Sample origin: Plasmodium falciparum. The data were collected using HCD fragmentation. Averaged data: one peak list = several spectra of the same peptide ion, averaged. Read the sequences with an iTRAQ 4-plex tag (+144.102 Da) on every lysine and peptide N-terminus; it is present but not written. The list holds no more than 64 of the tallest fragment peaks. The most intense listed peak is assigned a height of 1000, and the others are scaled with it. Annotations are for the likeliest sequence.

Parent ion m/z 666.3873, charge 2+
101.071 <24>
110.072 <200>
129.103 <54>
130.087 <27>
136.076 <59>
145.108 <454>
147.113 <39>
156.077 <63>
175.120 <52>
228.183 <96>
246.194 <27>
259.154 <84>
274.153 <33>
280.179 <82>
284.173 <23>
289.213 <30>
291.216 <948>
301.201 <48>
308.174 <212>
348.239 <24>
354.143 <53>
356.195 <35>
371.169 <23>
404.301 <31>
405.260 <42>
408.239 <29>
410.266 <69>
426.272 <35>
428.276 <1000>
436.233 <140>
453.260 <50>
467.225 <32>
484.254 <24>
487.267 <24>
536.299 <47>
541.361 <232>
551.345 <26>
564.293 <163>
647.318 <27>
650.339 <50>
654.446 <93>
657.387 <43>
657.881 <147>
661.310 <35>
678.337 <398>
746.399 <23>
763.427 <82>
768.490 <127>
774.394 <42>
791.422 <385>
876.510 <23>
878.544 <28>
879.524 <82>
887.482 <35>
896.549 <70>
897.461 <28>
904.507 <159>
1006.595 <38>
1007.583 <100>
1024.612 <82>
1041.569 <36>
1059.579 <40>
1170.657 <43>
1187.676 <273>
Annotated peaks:
291.216 y1 +K
428.276 y2 +H
541.361 y3 +I
654.446 y4 +L
768.490 y5 +N
896.549 y6 +Q
1024.612 y7 +Q
308.174 b1 +Y
436.233 b2 +Q
564.293 b3 +Q
678.337 b4 +N
791.422 b5 +L
904.507 b6 +I
1041.569 b7 +H
410.266 y2-H2O
879.524 y6-NH3
1007.583 y7-NH3
661.310 b4-NH3
774.394 b5-NH3
887.482 b6-NH3
280.179 a1
408.239 a2
536.299 a3
650.339 a4
763.427 a5
876.510 a6
657.387 precursor-H2O²⁺
657.881 precursor-NH3²⁺
356.195 int(QNL)
371.169 int(QQN)
484.254 int(QQNL)
101.071 immonium Q
110.072 immonium H
136.076 immonium Y
145.108 whole tag
Leading candidate: YQQNLIHK 99%
Mods: only the fixed ones
Chemical formula: C55[13C]6H98N16[15N]2O15
Monoisotopic mass: 1330.7601 Da
Order not fixed by the main ion series: none